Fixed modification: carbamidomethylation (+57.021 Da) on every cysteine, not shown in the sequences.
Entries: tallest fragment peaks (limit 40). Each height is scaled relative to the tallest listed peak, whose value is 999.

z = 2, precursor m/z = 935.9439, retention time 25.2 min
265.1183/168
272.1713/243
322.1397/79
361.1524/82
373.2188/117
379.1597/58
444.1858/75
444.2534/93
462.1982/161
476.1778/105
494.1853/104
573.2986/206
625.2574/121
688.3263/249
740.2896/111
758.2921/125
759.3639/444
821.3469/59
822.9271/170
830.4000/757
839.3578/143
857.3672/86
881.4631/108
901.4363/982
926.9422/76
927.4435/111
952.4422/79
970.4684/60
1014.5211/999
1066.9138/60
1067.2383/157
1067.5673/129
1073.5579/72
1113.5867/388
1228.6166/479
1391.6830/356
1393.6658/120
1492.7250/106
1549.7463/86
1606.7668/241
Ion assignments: 272.1713 = y2; 373.2188 = y3; 444.2534 = y4; 573.2986 = y5; 688.3263 = y6; 759.3639 = y7; 830.4000 = y8; 901.4363 = y9; 1014.5211 = y10; 1113.5867 = y11; 1228.6166 = y12; 1391.6830 = y13; 1492.7250 = y14; 1549.7463 = y15; 1606.7668 = y16; 265.1183 = b2; 322.1397 = b3; 379.1597 = b4; 758.2921 = b7; 857.3672 = b8; 361.1524 = b4-H2O; 462.1982 = b5-H2O; 625.2574 = b6-H2O; 740.2896 = b7-H2O; 839.3578 = b8-H2O; 952.4422 = b9-H2O; 926.9422 = precursor-H2O++; 927.4435 = precursor-H2O++ M+1
Assignment: TYGGTYDVLAAADEATPR (99%)
Monoisotopic mass: 1869.8745 Da | Error: -0.7 ppm | Intensity explained: 85% | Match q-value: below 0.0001 | Source protein: Uncharacterized protein (HNV28_12055, A0A7Y4MR40) | Position in protein: 192-209 | Species: Myxococcus xanthus | Stretches of unproven order: T1-Y2, P17-R18

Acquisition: In terms of species, the sample is from Myxococcus xanthus. Recorded for this sample: material: cells; treatment: biotin 100 µM and cephalexin 35 µg/ml; time: 4 h; medium: 1% CTT liquid medium; extract: streptavidin enrichment of biotinylated proteins, on-bead tryptic digest. Proteins were proteolysed with trypsin. Instrument and fragmentation method: Orbitrap Exploris 480, HCD.